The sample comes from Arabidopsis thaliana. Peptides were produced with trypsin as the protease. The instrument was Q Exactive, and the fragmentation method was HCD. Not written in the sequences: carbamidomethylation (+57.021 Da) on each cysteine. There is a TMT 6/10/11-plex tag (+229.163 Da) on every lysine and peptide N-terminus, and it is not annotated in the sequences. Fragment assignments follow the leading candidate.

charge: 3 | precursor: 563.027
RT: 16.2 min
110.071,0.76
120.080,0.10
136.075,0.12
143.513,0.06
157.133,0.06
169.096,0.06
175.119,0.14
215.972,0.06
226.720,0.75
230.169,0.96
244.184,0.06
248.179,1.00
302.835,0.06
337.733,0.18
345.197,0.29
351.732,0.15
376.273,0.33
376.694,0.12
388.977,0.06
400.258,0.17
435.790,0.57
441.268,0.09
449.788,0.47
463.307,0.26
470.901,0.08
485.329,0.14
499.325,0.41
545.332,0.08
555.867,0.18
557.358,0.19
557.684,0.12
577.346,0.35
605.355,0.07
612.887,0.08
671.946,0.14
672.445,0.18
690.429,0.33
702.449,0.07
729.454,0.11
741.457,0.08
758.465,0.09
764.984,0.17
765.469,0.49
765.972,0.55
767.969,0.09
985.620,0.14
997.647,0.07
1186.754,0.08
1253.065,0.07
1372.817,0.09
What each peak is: 376.273 = y1, 463.307 = y2, 577.346 = y3, 690.429 = y4, 985.620 = y7, 671.946 = y8(2+), 345.197 = b1, 702.449 = b2, 351.732 = b2(2+), 400.258 = b3(2+), 449.788 = b4(2+), 997.647 = b5, 499.325 = b5(2+), 555.867 = b6(2+), 612.887 = b7(2+), 435.790 = y6-18(2+), 441.268 = b4-17(2+), 557.358 = prec-17(3+), 230.169 = intact tag, 557.684 = prec-17(3+) iso1, 672.445 = y8(2+) iso1
First choice: DKPVVLNSK 99%
Modifications: only the fixed ones | Chemical formula: C68[13C]12H138N15[15N]3O20 | Explained intensity: 49% | Backbone bonds with an ion: 8 of 8 | Neutral mass: 1686.059 Da